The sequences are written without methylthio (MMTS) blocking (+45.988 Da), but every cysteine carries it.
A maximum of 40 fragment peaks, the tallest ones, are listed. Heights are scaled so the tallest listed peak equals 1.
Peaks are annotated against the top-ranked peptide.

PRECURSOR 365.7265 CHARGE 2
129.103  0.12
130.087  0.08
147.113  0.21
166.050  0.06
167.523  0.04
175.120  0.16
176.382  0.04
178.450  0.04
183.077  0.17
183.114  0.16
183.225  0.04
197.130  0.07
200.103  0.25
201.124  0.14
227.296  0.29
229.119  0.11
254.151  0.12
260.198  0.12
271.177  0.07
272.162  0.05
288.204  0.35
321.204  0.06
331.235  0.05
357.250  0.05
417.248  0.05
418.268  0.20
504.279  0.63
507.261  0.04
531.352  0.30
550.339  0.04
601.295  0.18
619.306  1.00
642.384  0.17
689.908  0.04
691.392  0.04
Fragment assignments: 129.103 [y1-H2O], 130.087 [y1-NH3], 147.113 [y1], 183.077 [b2-NH3], 200.103 [b2], 201.124 [y4-NH3++], 254.151 [int(ISA-H2O)], 260.198 [y2], 272.162 [int(ISA)], 321.204 [y6-H2O++], 331.235 [y3], 418.268 [y4], 531.352 [y5], 642.384 [y6-NH3]
Assignment: AQISALK (secure)
Modifications: none; Formula: C32H59N9O10; Mass error: -0.1 ppm; Share of listed intensity explained: 37%; Cleavages seen: 5 of 6; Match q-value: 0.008; Stretches of unproven order: A1-Q2

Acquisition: Material from Arabidopsis thaliana was analysed. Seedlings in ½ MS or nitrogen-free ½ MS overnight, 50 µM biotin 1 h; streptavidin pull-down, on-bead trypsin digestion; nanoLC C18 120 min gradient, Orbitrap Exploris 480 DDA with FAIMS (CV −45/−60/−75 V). Sample conditions: strain: Col-0; material: seedlings, 7-day-old; extract: streptavidin pull-down of biotinylated proteins, on-bead trypsin digest. Digestion enzyme: trypsin. The spectra come from Orbitrap Exploris 480, and fragmentation was by HCD.